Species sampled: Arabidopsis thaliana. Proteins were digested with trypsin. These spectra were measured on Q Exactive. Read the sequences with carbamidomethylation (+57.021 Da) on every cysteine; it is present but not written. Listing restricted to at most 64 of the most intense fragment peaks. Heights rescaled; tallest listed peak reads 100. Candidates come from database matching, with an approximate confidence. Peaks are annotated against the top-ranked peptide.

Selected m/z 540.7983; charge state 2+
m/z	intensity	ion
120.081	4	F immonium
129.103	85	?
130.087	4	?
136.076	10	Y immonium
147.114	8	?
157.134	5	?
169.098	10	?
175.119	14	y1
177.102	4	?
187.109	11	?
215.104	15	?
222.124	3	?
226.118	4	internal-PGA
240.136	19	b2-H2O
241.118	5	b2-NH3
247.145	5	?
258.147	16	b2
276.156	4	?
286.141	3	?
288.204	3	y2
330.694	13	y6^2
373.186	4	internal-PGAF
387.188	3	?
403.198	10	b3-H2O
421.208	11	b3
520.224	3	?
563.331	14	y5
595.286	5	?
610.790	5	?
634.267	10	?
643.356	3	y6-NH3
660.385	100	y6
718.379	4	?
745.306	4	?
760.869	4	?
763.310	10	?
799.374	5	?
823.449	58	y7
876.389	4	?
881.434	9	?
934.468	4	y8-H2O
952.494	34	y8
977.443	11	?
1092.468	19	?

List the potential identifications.
KEYPGAFIR
Match probability: 99%